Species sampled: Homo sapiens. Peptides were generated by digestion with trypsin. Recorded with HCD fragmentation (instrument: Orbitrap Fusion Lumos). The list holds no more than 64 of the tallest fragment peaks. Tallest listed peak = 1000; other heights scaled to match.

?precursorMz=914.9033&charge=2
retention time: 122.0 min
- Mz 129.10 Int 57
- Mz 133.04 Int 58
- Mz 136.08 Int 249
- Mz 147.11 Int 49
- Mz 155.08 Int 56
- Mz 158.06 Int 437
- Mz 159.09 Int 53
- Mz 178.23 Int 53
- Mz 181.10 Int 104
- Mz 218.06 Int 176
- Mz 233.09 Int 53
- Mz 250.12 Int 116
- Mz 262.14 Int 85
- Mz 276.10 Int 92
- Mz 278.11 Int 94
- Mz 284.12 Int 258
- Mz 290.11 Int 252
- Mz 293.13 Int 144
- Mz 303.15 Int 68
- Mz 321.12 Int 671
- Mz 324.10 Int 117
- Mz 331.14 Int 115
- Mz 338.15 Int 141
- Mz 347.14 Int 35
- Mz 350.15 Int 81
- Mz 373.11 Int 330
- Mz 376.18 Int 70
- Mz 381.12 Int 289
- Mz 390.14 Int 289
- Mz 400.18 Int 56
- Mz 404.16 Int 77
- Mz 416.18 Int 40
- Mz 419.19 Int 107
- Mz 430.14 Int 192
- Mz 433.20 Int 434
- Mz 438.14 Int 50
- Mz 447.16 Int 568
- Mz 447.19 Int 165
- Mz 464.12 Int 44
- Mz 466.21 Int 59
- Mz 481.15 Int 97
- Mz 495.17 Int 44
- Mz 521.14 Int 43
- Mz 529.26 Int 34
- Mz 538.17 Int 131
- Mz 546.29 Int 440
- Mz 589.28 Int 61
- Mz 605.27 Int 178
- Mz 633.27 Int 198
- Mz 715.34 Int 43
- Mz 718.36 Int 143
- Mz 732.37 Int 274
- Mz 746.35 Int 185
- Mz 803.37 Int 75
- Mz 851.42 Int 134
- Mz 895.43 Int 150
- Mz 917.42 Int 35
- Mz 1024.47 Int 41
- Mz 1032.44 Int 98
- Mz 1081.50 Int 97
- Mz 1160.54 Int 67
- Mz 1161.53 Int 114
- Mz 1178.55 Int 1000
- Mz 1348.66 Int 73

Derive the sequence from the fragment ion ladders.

The precursor at m/z 914.9033, charge 2+, has a neutral mass of 1827.792 Da.

From a start of water plus a proton (19.018), the y ions read from the C-terminal end:
y1 147.11: +128.09 = K
y2 262.14: +115.03 = D
y3 376.18: +114.04 = N
y4 433.20: +57.02 = G
y5 546.29: +113.09 = L/I
y6 732.37: +186.08 = W
y7 895.43: +163.06 = Y
y8 1024.47: +129.04 = E
y9 1081.50: +57.03 = G
y10 1178.55: +97.05 = P
y12 1348.66: +170.11 = a gap consistent with A + V, or G + L/I
Going from the last y ion to the whole peptide (MH+): 480.14 = an unassigned stretch

b ladder, starting at 1.007 for a proton, read from the N-terminus:
b1 158.06: +157.05 = N with the terminal +43.01
b2 321.12: +163.06 = Y
b3 481.15: +160.03 = C(+57.02)
b4 538.17: +57.02 = G

Across the two ladders, b 538.17 to the complement of y 1178.55: 113.09 = L/I

[Carbamyl]-NYC[Carbamidomethyl]GLPGEYWLGNDK matches; calculated mass 1827.789 Da. Telling L from I takes more than these masses.

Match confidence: fairly confident, 90%
What each peak is:
* 1178.55 = y10
* 321.12 = b2
* 546.29 = y5
* 158.06 = b1
* 433.20 = y4
* 381.12 = YC[Carbamidomethyl]G internal
* 732.37 = y6
* 284.12 = PGE internal
* 136.08 = imm Y
* 633.27 = PGEYW internal
* 746.35 = PGEYWL internal
* 218.06 = C[Carbamidomethyl]G internal
* 447.19 = PGEY internal
* 895.43 = y7
* 293.13 = a2
* 538.17 = b4
* 324.10 = YC[Carbamidomethyl] internal
* 331.14 = C[Carbamidomethyl]GL internal
* 1161.53 = y10-NH3
* 1081.50 = y9
* 481.15 = b3
* 262.14 = y2
* 350.15 = YW internal
* 1348.66 = y12
* 376.18 = y3
* 1160.54 = y10-H2O
* 133.04 = imm C(cam)
* 129.10 = y1-H2O
* 155.08 = PG internal
* 400.18 = LGND internal
* 159.09 = imm W
* 147.11 = y1
* 464.12 = b3-NH3
* 521.14 = b4-NH3
* 715.34 = y6-NH3
* 1024.47 = y8
* 416.18 = y4-NH3
* 529.26 = y5-NH3